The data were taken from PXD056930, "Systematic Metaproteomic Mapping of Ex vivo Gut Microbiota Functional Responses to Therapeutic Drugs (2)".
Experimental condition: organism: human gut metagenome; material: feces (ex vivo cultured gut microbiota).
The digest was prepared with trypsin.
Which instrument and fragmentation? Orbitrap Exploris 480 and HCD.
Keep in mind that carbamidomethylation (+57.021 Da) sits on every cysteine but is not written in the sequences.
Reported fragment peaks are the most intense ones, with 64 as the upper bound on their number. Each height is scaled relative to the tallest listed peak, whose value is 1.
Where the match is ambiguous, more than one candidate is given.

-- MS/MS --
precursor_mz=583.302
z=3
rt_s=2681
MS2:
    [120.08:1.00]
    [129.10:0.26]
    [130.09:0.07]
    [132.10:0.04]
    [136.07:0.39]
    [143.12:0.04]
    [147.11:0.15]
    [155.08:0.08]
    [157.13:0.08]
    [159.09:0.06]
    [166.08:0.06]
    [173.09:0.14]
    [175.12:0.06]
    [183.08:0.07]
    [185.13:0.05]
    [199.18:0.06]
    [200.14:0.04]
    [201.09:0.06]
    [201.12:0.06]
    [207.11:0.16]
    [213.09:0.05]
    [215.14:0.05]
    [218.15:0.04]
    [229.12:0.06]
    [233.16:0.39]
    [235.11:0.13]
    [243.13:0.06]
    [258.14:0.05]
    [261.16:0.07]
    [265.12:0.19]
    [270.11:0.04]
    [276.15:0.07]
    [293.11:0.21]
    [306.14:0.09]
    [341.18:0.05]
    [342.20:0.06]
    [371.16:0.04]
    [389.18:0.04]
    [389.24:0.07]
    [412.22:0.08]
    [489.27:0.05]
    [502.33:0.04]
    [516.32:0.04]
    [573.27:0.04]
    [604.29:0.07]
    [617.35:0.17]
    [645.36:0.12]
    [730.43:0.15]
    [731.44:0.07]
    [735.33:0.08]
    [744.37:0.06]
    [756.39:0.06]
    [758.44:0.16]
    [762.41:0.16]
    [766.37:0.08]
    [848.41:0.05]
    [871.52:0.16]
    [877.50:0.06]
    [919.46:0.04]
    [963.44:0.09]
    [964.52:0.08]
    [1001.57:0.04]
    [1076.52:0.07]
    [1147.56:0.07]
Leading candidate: FLPDKAIDLMDEAAAK [0.99]
Formula: C78H126N18O25S | Monoisotopic mass: 1746.8862 Da | Cleavages seen: 10 of 15 | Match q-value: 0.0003 | Order not fixed by the main ion series: F1-L2, P3-K5, E12-A14
Interpreted peaks: 120.08 [imm. F]; 129.10 [y1-H2O]; 130.09 [y1-NH3]; 147.11 [y1]; 200.14 [y2-H2O]; 201.12 [y2-NH3]; 218.15 [y2]; 233.16 [a2]; 261.16 [b2]; 341.18 [PDK internal]; 342.20 [IDL internal]; 412.22 [PDKA internal]; 489.27 [y5]; 604.29 [y6]; 735.33 [y7]; 744.37 [y14^2]; 848.41 [y8]; 963.44 [y9]; 1076.52 [y10]; 1147.56 [y11]